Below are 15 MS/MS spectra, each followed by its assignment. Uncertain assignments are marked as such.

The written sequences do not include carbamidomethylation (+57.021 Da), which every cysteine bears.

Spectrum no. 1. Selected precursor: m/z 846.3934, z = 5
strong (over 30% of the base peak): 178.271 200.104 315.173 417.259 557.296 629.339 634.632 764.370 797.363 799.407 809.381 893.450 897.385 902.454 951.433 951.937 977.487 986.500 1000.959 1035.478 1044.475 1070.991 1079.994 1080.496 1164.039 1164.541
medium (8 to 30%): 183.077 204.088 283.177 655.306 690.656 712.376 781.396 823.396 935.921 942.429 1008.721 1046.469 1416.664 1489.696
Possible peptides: no reliable match
Neutral mass: 4226.931 Da

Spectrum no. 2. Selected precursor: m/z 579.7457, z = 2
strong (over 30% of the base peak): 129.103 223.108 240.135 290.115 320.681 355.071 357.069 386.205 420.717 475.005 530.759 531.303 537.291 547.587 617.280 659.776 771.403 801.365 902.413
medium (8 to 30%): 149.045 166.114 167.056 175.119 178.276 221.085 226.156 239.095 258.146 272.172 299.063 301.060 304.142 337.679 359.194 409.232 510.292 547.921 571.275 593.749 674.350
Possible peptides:
* GYS(+79.97)PHQHPR (very high, 99%)
Chemical formula: C47H68N17O16P; Precursor error: +0.1 ppm; Neutral mass: 1157.477 Da; Order not fixed by the main ion series: G1-S3
Peak labels:
175.119  y1 +R
272.172  y2 +P
409.232  y3 +H
537.291  y4 +Q
674.350  y5 +H
337.679  y5 2+
771.403  y6 +P
386.205  y6 2+
420.717  y7-H3PO4 2+
290.115  b3-H3PO4
530.759  prec-H3PO4 2+

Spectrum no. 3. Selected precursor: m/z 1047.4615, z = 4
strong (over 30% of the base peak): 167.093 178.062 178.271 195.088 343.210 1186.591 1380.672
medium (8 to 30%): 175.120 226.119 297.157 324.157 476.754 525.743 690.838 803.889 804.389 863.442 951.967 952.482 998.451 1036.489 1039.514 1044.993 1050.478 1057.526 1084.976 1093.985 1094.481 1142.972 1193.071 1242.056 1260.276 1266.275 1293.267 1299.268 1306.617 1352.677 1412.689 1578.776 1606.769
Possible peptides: not identified
Neutral mass: 4185.817 Da

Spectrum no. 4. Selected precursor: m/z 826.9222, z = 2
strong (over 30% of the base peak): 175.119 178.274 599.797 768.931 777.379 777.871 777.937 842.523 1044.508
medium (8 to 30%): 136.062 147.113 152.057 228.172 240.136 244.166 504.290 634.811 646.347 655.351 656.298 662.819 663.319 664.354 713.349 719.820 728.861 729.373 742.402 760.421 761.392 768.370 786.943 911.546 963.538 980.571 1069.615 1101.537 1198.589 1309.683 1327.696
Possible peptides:
* VKEEASS(+79.97)PLKSNKR (high, 95%)
Chemical formula: C66H118N21O26P; Precursor error: +0.2 ppm; Neutral mass: 1651.830 Da; Order not fixed by the main ion series: V1-K2, E3-S7, P8-K10, S11-K13
Peak labels:
175.119  y1 +R
504.290  y4 +SNK
842.523  y7 +PLK
713.349  y12 2+
228.172  b2 +VK
911.546  y8-H3PO4
1069.615  y10-H3PO4
1327.696  y12-H3PO4
664.354  y12-H3PO4 2+
777.937  prec-H3PO4 2+

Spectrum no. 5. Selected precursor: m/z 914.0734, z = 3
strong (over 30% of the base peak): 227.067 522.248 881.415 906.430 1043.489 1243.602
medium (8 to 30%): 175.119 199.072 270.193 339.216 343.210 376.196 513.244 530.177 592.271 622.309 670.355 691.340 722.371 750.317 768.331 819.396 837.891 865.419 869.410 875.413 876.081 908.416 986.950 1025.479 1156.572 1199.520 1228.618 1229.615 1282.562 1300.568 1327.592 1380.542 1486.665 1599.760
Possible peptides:
* RLS(+79.97)TTEPSDDDTVSLHSQVSESNR (moderate, 80%)
* RLST(+79.97)TEPSDDDTVSLHSQVSESNR (very low, 15%)
Neutral mass: 2739.198 Da
Peak labels (first sequence):
175.119  y1 +R
376.196  y3 +SN
592.271  y5 +SE
691.340  y6 +V
819.396  y7 +Q
906.430  y8 +S
1043.489  y9 +H
522.248  y9 2+
1156.572  y10 +L
1243.602  y11 +S
622.309  y11 2+
722.371  y13 2+ +TV
986.950  y18 2+
270.193  b2 +RL
768.331  b6
513.244  y9-H2O 2+
339.216  b3-H3PO4
670.355  b6-H3PO4
750.317  b6-H2O
1199.520  b11-H3PO4
1300.568  b12-H3PO4
1380.542  b12-H2O
1486.665  b14-H3PO4
1599.760  b15-H3PO4
881.415  prec-H3PO4 3+
530.177  PSDDD internal

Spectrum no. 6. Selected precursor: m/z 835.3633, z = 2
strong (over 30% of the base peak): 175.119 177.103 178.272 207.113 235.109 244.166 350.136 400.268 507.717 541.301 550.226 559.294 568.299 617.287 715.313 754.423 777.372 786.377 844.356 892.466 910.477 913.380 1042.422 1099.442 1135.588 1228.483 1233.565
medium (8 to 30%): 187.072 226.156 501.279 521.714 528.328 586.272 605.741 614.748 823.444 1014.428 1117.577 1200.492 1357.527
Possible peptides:
* YADSPGASS(+79.97)PEQPKR (very high, 98%)
Chemical formula: C67H105N20O28P; Precursor error: -1.5 ppm; Neutral mass: 1668.712 Da; Order not fixed by the main ion series: Y1-A2, P5-S9, P10-E11, P13-K14
Peak labels:
175.119  y1 +R
400.268  y3 +PK
528.328  y4 +Q
754.423  y6 +PE
1233.565  y11
617.287  y11 2+
235.109  b2 +YA
350.136  b3 +D
823.444  y7-H3PO4
910.477  y8-H3PO4
1135.588  y11-H3PO4
568.299  y11-H3PO4 2+
207.113  a2
786.377  prec-H3PO4 2+
187.072  AD internal
226.156  PK internal

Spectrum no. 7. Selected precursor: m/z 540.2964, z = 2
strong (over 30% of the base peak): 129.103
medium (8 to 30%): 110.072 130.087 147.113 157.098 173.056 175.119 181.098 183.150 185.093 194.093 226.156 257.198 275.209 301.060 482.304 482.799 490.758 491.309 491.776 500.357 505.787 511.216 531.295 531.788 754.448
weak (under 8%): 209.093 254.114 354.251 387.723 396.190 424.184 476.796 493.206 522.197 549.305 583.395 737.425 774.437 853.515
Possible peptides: unidentified
Neutral mass: 1078.578 Da

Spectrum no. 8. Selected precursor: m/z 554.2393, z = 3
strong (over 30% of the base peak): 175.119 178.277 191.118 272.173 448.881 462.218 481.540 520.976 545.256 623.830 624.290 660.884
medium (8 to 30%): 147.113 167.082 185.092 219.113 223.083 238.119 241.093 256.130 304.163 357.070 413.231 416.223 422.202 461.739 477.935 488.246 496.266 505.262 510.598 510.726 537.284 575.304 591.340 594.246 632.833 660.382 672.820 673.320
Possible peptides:
* FAPSAPS(+79.97)PHHIS(+79.97)PR (very high, 99%)
Chemical formula: C68H103N21O24P2; Precursor error: +0.0 ppm; Neutral mass: 1659.696 Da; Order not fixed by the main ion series: F1-A2, P3-A5, P6-S7, P8-S12
Peak labels:
175.119  y1 +R
272.173  y2 +P
462.218  y7 2+
594.246  y9 2+ +PS(+79.97)
481.540  y12 3+ +PSA
219.113  b2 +FA
591.340  y5-H3PO4
413.231  y7-H3PO4 2+
545.256  y9-H3PO4 2+
624.290  y11-H3PO4 2+
672.820  y12-H3PO4 2+
191.118  a2
238.119  APS-H2O internal
256.130  APS internal
673.320  y12-H3PO4 2+ M+1

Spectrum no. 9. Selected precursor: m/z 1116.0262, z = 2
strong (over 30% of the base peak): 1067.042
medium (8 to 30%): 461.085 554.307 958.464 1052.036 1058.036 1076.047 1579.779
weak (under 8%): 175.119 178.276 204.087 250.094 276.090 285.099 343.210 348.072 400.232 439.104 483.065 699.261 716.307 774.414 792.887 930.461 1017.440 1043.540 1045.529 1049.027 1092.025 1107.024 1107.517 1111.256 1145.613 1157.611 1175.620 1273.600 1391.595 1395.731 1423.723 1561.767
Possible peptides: unassigned
Neutral mass: 2230.038 Da

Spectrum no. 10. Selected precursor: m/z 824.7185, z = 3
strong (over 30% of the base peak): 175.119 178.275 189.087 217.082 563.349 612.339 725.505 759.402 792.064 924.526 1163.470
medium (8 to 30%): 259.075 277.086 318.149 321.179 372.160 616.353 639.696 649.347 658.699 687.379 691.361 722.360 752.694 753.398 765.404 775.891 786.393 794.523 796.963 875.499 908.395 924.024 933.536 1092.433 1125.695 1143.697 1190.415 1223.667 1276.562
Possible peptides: unidentified
Neutral mass: 2471.134 Da

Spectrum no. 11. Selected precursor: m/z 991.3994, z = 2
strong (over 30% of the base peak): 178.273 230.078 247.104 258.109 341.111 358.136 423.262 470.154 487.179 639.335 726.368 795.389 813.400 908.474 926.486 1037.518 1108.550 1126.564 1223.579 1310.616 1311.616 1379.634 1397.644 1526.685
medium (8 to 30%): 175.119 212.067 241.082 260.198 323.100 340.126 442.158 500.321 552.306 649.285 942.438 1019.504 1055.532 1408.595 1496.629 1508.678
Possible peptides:
* DNQESS(+79.97)DAELSSSEYIK (moderate, 65%)
* DNQESSDAELS(+79.97)SSEYIK (very low, 30%)
Neutral mass: 1980.784 Da
Peak labels (first sequence):
260.198  y2 +IK
423.262  y3 +Y
552.306  y4 +E
639.335  y5 +S
726.368  y6 +S
813.400  y7 +S
926.486  y8 +L
1055.532  y9 +E
1126.564  y10 +A
1408.595  y12 +S(+79.97)D
230.078  b2 +DN
358.136  b3 +Q
487.179  b4 +E
795.389  y7-H2O
908.474  y8-H2O
1037.518  y9-H2O
1108.550  y10-H2O
1223.579  y11-H2O
1310.616  y12-H3PO4
1397.644  y13-H3PO4
1526.685  y14-H3PO4
212.067  b2-H2O
340.126  b3-H2O
341.111  b3-NH3
470.154  b4-NH3
258.109  QE internal
1311.616  y12-H3PO4 M+1

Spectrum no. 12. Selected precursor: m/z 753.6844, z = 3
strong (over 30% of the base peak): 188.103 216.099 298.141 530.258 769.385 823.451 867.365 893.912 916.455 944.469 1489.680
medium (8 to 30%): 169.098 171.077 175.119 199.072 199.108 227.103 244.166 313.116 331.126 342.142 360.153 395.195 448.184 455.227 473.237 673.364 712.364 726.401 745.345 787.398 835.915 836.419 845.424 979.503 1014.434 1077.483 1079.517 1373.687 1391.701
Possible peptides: none found
Neutral mass: 2258.031 Da

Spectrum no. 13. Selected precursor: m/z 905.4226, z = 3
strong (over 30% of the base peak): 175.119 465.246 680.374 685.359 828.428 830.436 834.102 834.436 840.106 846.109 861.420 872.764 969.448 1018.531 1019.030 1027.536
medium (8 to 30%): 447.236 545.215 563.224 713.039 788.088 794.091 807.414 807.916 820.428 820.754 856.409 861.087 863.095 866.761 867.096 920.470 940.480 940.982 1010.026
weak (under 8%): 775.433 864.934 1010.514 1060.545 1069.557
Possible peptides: not identified
Neutral mass: 2713.246 Da

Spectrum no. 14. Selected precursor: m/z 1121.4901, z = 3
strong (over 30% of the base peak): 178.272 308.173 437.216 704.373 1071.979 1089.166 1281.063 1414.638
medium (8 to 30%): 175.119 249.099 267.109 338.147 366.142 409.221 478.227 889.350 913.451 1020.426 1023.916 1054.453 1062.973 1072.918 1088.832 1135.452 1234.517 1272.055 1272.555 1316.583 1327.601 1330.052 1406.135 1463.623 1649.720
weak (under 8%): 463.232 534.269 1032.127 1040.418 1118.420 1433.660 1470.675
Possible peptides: unknown
Neutral mass: 3361.448 Da

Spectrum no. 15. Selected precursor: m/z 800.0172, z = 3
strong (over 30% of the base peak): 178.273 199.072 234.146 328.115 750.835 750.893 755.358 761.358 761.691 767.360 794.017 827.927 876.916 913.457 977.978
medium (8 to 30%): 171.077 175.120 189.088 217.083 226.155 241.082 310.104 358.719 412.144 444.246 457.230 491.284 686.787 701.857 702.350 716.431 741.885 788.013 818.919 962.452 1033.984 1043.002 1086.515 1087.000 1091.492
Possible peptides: no peptide assigned
Neutral mass: 2397.030 Da

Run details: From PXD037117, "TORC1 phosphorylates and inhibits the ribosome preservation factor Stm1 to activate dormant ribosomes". The study covers Saccharomyces cerevisiae and Homo sapiens. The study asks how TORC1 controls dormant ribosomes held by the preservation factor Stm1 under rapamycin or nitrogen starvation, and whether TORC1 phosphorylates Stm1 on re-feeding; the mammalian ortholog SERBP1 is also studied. Mass spectrometer: Orbitrap Fusion Lumos.